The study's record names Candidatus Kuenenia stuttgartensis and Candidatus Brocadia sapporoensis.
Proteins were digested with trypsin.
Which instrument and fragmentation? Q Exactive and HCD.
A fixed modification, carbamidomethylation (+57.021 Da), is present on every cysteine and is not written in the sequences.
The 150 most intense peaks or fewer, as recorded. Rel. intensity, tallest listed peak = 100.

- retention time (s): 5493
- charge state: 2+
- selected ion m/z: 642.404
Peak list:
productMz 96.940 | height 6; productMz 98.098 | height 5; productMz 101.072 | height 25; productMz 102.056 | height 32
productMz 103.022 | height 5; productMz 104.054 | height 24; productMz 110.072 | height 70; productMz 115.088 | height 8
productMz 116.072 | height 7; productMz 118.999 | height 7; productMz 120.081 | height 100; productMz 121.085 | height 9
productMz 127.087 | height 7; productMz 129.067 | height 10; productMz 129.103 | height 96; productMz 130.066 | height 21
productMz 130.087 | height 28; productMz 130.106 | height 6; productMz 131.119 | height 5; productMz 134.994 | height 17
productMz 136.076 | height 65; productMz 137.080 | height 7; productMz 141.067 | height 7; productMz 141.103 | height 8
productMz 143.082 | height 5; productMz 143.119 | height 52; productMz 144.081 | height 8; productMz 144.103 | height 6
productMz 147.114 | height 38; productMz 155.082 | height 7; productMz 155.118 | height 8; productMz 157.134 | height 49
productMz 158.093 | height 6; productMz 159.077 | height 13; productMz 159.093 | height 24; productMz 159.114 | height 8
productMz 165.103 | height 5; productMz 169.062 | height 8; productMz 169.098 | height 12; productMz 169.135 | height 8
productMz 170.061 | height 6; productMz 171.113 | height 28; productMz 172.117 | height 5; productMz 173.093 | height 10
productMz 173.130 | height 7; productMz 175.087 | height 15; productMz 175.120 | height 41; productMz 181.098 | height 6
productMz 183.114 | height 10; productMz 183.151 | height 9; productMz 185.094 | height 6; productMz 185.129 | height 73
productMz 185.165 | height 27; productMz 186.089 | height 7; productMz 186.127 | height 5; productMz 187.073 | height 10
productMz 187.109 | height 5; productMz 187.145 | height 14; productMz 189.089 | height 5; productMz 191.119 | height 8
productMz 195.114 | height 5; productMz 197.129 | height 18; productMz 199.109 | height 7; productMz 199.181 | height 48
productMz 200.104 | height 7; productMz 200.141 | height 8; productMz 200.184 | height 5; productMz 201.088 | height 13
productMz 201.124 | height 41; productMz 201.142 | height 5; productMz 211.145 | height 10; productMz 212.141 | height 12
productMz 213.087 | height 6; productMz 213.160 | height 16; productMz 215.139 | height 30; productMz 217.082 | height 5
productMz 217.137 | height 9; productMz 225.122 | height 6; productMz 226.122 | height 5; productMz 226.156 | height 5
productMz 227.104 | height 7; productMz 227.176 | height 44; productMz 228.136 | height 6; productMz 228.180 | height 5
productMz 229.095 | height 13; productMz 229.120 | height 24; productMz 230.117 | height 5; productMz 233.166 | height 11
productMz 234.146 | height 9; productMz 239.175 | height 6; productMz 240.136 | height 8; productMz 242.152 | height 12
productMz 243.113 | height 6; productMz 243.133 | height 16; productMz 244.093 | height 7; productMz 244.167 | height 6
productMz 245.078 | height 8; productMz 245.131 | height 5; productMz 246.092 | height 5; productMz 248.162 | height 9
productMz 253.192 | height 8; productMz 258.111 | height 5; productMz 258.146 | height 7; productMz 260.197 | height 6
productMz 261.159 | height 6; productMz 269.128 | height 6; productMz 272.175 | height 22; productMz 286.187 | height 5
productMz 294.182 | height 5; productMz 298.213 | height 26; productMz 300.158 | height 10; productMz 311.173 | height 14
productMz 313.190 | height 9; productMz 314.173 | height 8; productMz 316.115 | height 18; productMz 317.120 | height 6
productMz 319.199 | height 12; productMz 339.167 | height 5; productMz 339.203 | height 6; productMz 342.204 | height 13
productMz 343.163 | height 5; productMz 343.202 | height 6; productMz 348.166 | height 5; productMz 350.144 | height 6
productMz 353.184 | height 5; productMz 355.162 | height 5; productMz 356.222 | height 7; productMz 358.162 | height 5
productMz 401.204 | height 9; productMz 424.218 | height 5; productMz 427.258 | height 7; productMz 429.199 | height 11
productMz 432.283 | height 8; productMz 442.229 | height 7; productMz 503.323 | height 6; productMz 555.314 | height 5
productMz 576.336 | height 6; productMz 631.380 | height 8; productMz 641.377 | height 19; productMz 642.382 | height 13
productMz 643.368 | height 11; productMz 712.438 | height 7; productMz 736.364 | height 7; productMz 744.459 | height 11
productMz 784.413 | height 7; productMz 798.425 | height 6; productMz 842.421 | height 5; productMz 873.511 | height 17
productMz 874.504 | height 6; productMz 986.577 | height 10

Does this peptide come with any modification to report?
The answer is no.

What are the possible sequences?
ALLLEIQALATK [near certain]

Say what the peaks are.
147.114,y1
248.162,y2
319.199,y3
432.283,y4
503.323,y5
631.380,y6
744.459,y7
873.511,y8
185.129,b2
298.213,b3
129.103,y1-H2O
130.087,y1-NH3
157.134,a2
101.072,imm(Q)
102.056,imm(E)
130.106,y1-H2O isotope

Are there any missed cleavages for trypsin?
Zero.

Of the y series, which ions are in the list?
y1, y2, y3, y4, y5, y6, y7 and y8.

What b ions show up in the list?
b2 and b3.

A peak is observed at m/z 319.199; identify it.
You are looking at y3 at m/z 319.199, which corresponds to the last 3 residues (ATK), charge 1+.